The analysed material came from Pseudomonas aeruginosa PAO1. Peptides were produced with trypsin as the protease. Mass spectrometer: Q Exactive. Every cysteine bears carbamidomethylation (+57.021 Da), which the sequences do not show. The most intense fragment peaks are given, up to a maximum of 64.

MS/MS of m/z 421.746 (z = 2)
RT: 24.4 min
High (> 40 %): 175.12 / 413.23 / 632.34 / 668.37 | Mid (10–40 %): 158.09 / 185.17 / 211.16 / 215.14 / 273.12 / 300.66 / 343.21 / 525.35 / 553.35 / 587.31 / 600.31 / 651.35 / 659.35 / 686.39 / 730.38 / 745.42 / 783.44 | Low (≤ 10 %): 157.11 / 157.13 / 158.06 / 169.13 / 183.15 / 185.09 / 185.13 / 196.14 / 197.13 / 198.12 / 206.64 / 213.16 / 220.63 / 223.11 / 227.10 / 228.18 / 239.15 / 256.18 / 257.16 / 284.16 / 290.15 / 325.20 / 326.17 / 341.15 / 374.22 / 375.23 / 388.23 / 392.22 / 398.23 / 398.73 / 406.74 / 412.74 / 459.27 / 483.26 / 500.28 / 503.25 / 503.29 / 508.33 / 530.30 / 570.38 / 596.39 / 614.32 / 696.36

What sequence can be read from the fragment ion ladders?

Taking the precursor at m/z 421.746 with its charge of 2+, we get a neutral mass of 841.477 Da.

y series from the C-terminal end, starting value H2O + H+ (19.018):
y1 175.12: +156.10 = R
y2 290.15: +115.03 = D
y4 500.28: +210.13 = possibly L/I + P
y5 587.31: +87.03 = S
y6 686.39: +99.08 = V
Remainder from the last y ion to MH+: 156.09 = R

With a proton (1.007) as the starting point, the b ladder from the N-terminus reads:
b2 256.18: +255.17 = possibly R + V
b3 343.21: +87.03 = S
b5 553.35: +210.14 = possibly L/I + P
b6 668.37: +115.02 = D
MH+ less water exceeds the last b ion by 156.10, corresponding to R

Together the steps give RVS<gap 210.14>DR, with each open stretch written as its mass.

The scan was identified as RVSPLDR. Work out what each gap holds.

210.14 Da is PL, whose residues add up to 210.137.
Calculated mass 841.477 Da; observed 841.477 Da.

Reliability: 99%
Fragment annotation:
y1	175.12
y2	290.15
y4	500.28
y5	587.31
y6	686.39
b2	256.18
b3	343.21
b4++	220.63
b5	553.35
b6	668.37
y1-H2O	157.11
y1-NH3	158.09
y2-NH3	273.12
y4-NH3	483.26
b2-NH3	239.15
b3-H2O	325.20
b6-NH3	651.35
b6-NH3++	326.17
a2	228.18
a5	525.35
p-H2O++	412.74
p-NH3++	413.23
internal-SP	185.09
internal-VSP	284.16